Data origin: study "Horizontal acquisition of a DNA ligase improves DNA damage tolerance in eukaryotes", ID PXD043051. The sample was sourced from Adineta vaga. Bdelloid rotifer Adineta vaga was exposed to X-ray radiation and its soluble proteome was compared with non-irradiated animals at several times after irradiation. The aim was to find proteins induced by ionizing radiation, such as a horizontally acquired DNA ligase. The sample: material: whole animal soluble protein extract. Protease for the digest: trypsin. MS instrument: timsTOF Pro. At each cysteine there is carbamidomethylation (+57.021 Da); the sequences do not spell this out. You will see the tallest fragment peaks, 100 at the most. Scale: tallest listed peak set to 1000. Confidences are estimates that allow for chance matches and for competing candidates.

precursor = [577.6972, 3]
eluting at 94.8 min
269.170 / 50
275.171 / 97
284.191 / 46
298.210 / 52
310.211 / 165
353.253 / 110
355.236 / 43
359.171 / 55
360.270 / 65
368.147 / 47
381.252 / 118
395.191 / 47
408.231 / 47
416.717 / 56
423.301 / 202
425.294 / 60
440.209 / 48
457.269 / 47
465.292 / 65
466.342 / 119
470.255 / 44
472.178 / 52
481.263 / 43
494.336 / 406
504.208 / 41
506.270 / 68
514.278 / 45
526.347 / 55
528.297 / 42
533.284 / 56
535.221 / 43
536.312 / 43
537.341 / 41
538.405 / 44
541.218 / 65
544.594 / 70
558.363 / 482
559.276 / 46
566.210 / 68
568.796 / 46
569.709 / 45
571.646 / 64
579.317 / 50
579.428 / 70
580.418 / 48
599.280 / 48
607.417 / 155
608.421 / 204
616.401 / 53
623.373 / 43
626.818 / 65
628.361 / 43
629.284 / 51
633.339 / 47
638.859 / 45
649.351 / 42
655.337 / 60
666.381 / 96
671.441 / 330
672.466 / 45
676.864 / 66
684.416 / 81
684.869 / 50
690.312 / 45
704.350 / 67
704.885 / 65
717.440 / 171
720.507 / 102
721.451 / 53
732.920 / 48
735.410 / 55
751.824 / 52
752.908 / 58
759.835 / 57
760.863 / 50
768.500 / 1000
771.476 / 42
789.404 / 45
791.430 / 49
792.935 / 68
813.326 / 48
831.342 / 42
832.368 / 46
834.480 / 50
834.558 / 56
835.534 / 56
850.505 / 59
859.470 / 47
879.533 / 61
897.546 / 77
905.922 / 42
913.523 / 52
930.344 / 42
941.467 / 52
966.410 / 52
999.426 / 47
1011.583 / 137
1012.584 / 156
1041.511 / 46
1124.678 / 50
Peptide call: IALPVILNEPLGLLQK
Confidence: 0.99
Modifications: none; Elemental formula: C82H143N19O21; Theoretical neutral mass: 1730.0706 Da; Error: -0.5 ppm; Share of listed intensity explained: 50%; Bond coverage: 9 of 15; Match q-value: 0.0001
Fragment assignments: 275.171 (y2), 298.210 (b3), 310.211 (int(LPV)), 355.236 (int(LLQ)), 381.252 (int(ALPV)), 423.301 (int(LPVI)), 466.342 (a5), 494.336 (b5), 537.341 (int(PVILN)), 558.363 (y5), 579.428 (a6), 607.417 (b6), 666.381 (int(PVILNE)), 671.441 (y6), 717.440 (y13^2), 720.507 (b7), 768.500 (y7), 834.558 (b8), 879.533 (y8-H2O), 897.546 (y8), 1011.583 (y9), 1012.584 (y9 13C), 1124.678 (y10)